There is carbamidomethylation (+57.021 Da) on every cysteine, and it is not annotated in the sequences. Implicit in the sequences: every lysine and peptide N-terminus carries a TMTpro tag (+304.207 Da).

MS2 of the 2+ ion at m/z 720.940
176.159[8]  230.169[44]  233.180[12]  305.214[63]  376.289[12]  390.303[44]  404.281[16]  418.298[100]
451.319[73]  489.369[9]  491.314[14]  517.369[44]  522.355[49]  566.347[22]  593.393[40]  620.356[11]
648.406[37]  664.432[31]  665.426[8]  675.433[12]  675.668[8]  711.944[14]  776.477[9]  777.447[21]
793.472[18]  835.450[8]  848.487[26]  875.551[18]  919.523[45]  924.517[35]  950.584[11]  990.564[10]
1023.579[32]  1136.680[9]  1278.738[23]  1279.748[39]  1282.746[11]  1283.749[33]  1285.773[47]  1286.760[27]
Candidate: IVMEAAAK
Probability: 99%
Also possible: -
PTMs: only the fixed ones | Molecular formula: C52[13C]14H115N11[15N]4O17S | Share of listed intensity explained: 62% | Cleavages seen: 7 of 7 | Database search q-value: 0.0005 | Protein match: Aldehyde dehydrogenase family 3 member A2 (ALDH3A2, P51648) | Location: 192-199 | Species: Homo sapiens | Neutral mass: 1439.865 Da | Residues whose order the peaks leave open: none
Marked peaks: y1 at 451.319, y2 at 522.355, y3 at 593.393, y4 at 664.432, y5 at 793.472, y6 at 924.517, y7 at 1023.579, b1 at 418.298, b2 at 517.369, b3 at 648.406, b4 at 777.447, b5 at 848.487, b6 at 919.523, b7 at 990.564, a1 at 390.303, a2 at 489.369, intact tag at 305.214

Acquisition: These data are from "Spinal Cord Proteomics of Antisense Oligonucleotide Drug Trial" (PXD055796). The sample was prepared from Homo sapiens. Digest: trypsin. Instrument used: Orbitrap Astral. Fragmentation used: HCD.